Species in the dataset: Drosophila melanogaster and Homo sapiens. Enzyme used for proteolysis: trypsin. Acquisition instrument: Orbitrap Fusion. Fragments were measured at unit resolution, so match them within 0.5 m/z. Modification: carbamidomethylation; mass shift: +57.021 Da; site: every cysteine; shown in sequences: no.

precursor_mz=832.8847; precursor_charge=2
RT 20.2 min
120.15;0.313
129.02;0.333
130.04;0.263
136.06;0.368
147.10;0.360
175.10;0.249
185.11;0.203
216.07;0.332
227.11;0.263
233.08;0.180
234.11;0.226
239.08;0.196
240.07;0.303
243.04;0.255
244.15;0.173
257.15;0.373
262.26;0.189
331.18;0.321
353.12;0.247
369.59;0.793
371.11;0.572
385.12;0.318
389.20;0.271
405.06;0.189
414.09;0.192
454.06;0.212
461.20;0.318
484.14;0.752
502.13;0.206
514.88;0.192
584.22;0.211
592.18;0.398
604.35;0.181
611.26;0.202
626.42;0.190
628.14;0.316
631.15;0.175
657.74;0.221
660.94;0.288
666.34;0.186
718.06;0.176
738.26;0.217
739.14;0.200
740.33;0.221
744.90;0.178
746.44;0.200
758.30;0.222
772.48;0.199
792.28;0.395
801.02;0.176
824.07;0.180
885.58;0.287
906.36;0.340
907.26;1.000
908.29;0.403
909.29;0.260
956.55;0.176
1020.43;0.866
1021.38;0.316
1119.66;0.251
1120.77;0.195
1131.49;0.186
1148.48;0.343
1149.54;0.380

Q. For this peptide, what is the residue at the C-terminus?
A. Lysine [K].

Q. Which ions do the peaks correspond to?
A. 147.10 (y1) | 461.20 (y5) | 592.18 (y6) | 792.28 (y8) | 907.26 (y9) | 454.06 (y9(2+)) | 1020.43 (y10) | 1148.48 (y11) | 389.20 (b3) | 758.30 (b6) | 129.02 (y1-H2O) | 1131.49 (y11-NH3) | 243.04 (b2-H2O) | 371.11 (b3-H2O) | 628.14 (b5-NH3) | 740.33 (b6-H2O) | 233.08 (a2) | 824.07 (precursor-H2O(2+)) | 908.29 (y9 M+1) | 1021.38 (y10 M+1)

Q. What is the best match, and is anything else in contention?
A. EMQQQIDAEMGGSIK, high

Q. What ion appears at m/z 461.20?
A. m/z 461.20 = y5; the last 5 residues (GGSIK), charge 1+.

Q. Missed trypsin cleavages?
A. No missed sites.

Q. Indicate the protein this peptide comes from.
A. LD32453p (Q4QQB8, Drosophila melanogaster), residues 294 to 308 (other genes whose proteins hold it: 1).

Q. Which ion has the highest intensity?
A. The annotation at m/z 907.26 is y9, which stands for the last 9 residues (DAEMGGSIK), charge 1+.